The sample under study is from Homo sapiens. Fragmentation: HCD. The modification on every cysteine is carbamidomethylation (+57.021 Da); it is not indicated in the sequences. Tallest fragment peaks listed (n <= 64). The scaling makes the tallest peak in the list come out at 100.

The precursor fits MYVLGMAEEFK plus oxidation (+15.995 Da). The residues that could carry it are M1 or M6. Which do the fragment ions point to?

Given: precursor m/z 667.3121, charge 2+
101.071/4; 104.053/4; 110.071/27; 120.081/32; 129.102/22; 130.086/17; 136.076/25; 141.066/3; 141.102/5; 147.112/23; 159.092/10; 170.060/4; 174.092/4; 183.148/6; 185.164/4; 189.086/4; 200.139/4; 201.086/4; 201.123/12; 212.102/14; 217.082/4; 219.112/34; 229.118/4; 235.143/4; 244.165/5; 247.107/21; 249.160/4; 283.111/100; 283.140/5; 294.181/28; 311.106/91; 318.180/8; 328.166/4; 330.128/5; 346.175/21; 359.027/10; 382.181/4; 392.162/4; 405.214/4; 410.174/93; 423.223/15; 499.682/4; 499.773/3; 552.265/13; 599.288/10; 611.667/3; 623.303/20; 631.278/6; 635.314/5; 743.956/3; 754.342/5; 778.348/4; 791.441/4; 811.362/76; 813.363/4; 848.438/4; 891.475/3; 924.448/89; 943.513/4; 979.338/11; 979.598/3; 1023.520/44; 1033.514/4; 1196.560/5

Compatible with b2+ at 311.106, b3+ at 410.174 and y8+ at 924.448: M1. Not compatible: M6. M[+15.9949]YVLGMAEEFK, with M1 as the site.

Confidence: 99%
Peaks accounted for: 104.053 (immonium M); 120.081 (immonium F); 129.102 (y1-H2O+); 130.086 (y1-NH3+); 136.076 (immonium Y); 147.112 (y1+); 201.086 (internal AE); 247.107 (b2-CH4SO+); 283.111 (a2+); 294.181 (y2+); 311.106 (b2+); 330.128 (internal AEE); 346.175 (b3-CH4SO+); 382.181 (a3+); 392.162 (b3-H2O+); 405.214 (y3-H2O+); 410.174 (b3+); 423.223 (y3+); 552.265 (y4+); 623.303 (y5+); 635.314 (precursor-CH4SO++); 754.342 (y6+); 811.362 (y7+); 924.448 (y8+); 1023.520 (y9+)